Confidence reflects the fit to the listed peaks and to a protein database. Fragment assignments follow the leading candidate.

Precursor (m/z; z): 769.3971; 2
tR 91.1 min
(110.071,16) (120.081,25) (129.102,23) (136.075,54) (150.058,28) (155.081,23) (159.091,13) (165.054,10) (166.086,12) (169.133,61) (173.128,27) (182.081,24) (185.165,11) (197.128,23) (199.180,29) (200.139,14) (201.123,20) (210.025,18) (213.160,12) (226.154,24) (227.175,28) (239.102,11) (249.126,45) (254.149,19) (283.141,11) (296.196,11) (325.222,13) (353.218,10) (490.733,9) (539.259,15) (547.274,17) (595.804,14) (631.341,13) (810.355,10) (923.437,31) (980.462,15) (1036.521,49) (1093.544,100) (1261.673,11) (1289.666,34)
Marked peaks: y1 at 150.058; y2 at 249.126; b2 at 227.175; b8 at 923.437; b9 at 1036.521; b10 at 1093.544; b10++ at 547.274; b11++ at 595.804; b12 at 1289.666; a2 at 199.180; a12 at 1261.673; internal GP at 155.081; internal PV-CO at 169.133; internal LV-CO at 185.165; internal PV at 197.128; internal LV at 213.160; internal GPV at 254.149; internal PVV at 296.196; internal GPVV at 353.218; immonium H at 110.071
Assignment: ILVGDHC(cam)QLGPVVM
Confidence: firm, 99%
Molecular formula: C67H112N18O19S2
Matched intensity: 61%
Bond coverage: 7 of 13
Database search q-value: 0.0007
Protein match: Regulator of nonsense transcripts 1 (UPF1, Q92900)
Taxon: Homo sapiens
Neutral mass: 1536.780 Da
Cleavage: one end was not made by the enzyme
Residues whose order the peaks leave open: V3-Q8

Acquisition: Material from Homo sapiens was analysed. Experimental condition: material: prefrontal cortex, sarkosyl-insoluble filament extract; clinical group: FTLD-TDP type C; extract: sarkosyl-insoluble, chymotrypsin digest; fraction: 1. The digesting enzyme was chymotrypsin. Spectra from Q Exactive Plus, fragmentation method HCD.